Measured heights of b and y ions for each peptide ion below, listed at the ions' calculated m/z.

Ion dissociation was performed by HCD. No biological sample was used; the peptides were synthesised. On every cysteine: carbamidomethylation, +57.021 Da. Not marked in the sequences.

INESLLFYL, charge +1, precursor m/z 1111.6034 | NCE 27
228.134/156 = b2;
295.165/239 = y2;
357.177/274 = b3;
442.234/45 = y3;
444.209/633 = b4;
557.293/999 = b5;
670.377/343 = b6;
817.445/245 = b7;
980.509/389 = b8

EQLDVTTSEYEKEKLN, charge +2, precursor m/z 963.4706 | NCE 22
258.108/179 = b2;
371.193/59 = b3;
374.240/133 = y3;
486.219/89 = b4;
585.288/127 = b5;
631.377/95 = y5;
778.378/66 = y13++;
834.920/199 = y14++;
840.902/379 = b14++;
897.444/999 = b15++;
1052.526/70 = y8;
1139.558/109 = y9;
1240.606/209 = y10;
1341.653/280 = y11;
1440.722/107 = y12

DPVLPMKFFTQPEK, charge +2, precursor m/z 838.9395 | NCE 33
147.113/73 = y1;
213.087/226 = b2;
276.155/28 = y2;
312.155/999 = b3;
373.208/454 = y3;
425.239/216 = b4;
501.267/35 = y4;
512.777/25 = y8++;
522.292/11 = b5;
578.297/10 = y9++;
602.314/88 = y5;
626.823/211 = y10++;
653.333/7 = b6;
683.365/157 = y11++;
732.900/12 = y12++;
749.383/87 = y6;
781.426/203 = y13++;
781.428/203 = b7;
896.451/143 = y7;
928.496/11 = b8;
1024.546/106 = y8;
1075.564/11 = b9;
1155.587/58 = y9;
1252.639/842 = y10;
1304.671/13 = b11;
1365.724/80 = y11;
1464.792/20 = y12

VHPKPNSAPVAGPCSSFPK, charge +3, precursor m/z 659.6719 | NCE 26
147.113/9 = y1;
237.135/862 = b2;
244.166/101 = y2;
391.234/11 = y3;
411.694/130 = y7++;
416.227/237 = b8++;
440.205/102 = y8++;
462.282/8 = b4;
464.754/166 = b9++;
475.724/95 = y9++;
478.266/7 = y4;
514.288/189 = b10++;
525.258/8 = y10++;
549.806/212 = b11++;
565.298/29 = y5;
573.784/749 = y11++;
578.317/139 = b12++;
609.303/12 = y12++;
673.378/10 = b6;
725.329/30 = y6;
750.375/7 = b15++;
758.367/136 = y15++;
760.410/11 = b7;
793.891/10 = b16++;
822.381/255 = y7;
831.447/395 = b8;
867.425/42 = b17++;
870.941/999 = y17++;
879.403/520 = y8;
939.470/8 = y18++;
950.440/469 = y9;
1027.568/49 = b10;
1049.508/106 = y10;
1098.605/52 = b11;
1146.561/399 = y11;
1155.627/36 = b12;
1515.726/10 = y15

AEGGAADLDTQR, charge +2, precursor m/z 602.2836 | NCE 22
175.119/81 = y1;
201.087/822 = b2;
258.108/196 = b3;
303.178/62 = y2;
315.130/190 = b4;
374.185/2 = y6++;
386.167/428 = b5;
404.225/186 = y3;
409.704/25 = y7++;
445.222/45 = y8++;
457.204/250 = b6;
473.733/34 = y9++;
502.244/999 = y10++;
519.252/379 = y4;
566.765/187 = y11++;
572.231/161 = b7;
632.336/323 = y5;
685.315/80 = b8;
747.363/592 = y6;
800.342/53 = b9;
818.400/684 = y7;
889.437/150 = y8;
901.390/11 = b10;
946.459/130 = y9;
1003.480/657 = y10;
1029.448/18 = b11;
1132.523/2 = y11

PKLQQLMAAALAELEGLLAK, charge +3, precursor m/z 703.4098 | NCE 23
147.113/161 = y1;
218.150/284 = y2;
331.234/256 = y3;
472.277/99 = y9++;
491.281/300 = b9++;
501.340/348 = y5;
526.800/646 = b10++;
528.819/243 = y10++;
583.342/512 = b11++;
618.860/494 = b12++;
630.382/554 = y6;
683.382/570 = b13++;
739.924/257 = b14++;
743.466/456 = y7;
804.445/399 = b15++;
832.956/200 = b16++;
872.509/799 = y8;
889.498/185 = b17++;
943.546/999 = y9;
946.040/280 = b18++;
981.555/206 = b9;
981.558/206 = b19++;
1052.592/197 = b10;
1056.630/316 = y10;
1127.667/114 = y11

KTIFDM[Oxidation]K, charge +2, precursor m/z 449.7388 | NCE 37
147.113/345 = y1;
230.150/999 = b2;
294.148/988 = y2;
343.234/119 = b3;
409.175/257 = y3;
490.302/31 = b4;
556.244/361 = y4;
605.329/530 = b5;
669.328/165 = y5;
752.365/26 = b6;
770.375/159 = y6

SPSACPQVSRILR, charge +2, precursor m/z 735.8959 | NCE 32
175.119/999 = y1;
185.092/168 = b2;
272.124/148 = b3;
288.203/60 = y2;
343.161/231 = b4;
401.287/91 = y3;
484.804/334 = y8++;
503.192/354 = b5;
564.819/207 = y9++;
600.338/165 = y10++;
643.854/268 = y11++;
648.840/76 = b12++;
692.380/250 = y12++;
968.600/462 = y8;
1070.505/63 = b10;
1128.631/70 = y9;
1183.589/90 = b11;
1296.673/515 = b12

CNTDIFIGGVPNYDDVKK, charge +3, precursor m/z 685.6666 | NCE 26
147.113/93 = y1;
275.081/46 = b2;
489.748/859 = y8++;
491.155/51 = b4;
596.304/33 = y11++;
604.240/80 = b5;
652.846/43 = y12++;
726.380/89 = y13++;
751.308/162 = b6;
767.393/28 = y6;
782.922/30 = y14++;
840.436/48 = y15++;
881.436/79 = y7;
890.959/45 = y16++;
978.489/999 = y8;
1077.503/41 = b10;
1134.579/37 = y10;
1191.600/127 = y11

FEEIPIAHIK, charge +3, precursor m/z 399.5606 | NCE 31
147.113/169 = y1;
199.132/25 = y3++;
234.650/31 = y4++;
260.197/232 = y2;
277.118/610 = b2;
339.719/706 = y6++;
397.256/261 = y3;
406.161/532 = b3;
468.293/757 = y4;
519.245/157 = b4;
581.377/357 = y5;
616.298/40 = b5;
678.430/999 = y6;
791.514/37 = y7

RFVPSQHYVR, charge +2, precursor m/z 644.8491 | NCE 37
175.119/999 = y1;
426.727/449 = b7++;
437.251/100 = y3;
443.730/112 = y7++;
508.259/177 = b8++;
587.330/121 = b5;
715.389/669 = b6;
789.400/121 = y6;
852.448/248 = b7;
886.453/598 = y7;
985.521/338 = y8;
1114.579/103 = b9;
1132.590/378 = y9

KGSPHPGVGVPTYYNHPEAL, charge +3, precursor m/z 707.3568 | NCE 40
132.102/175 = y1;
186.124/67 = b2;
203.139/61 = y2;
273.156/109 = b3;
302.664/56 = b6++;
331.174/543 = b7++;
370.208/51 = b4;
380.709/143 = b8++;
409.219/494 = b9++;
429.234/534 = y4;
507.267/999 = b5;
566.293/194 = y5;
604.320/142 = b6;
661.342/74 = b7;
680.336/95 = y6;
760.410/183 = b8;
817.432/588 = b9;
843.400/92 = y7;
916.500/331 = b10;
1006.463/82 = y8;
1107.510/69 = y9;
1204.563/101 = y10

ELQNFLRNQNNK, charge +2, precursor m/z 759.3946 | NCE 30
147.113/402 = y1;
243.134/207 = b2;
261.156/683 = y2;
375.199/281 = y3;
632.304/267 = b5;
638.331/999 = y10++;
694.873/373 = y11++;
773.401/663 = y6;
886.485/724 = y7;
1015.532/238 = b8;
1033.554/267 = y8;
1143.591/356 = b9;
1147.597/881 = y9;
1257.633/733 = b10;
1275.655/261 = y10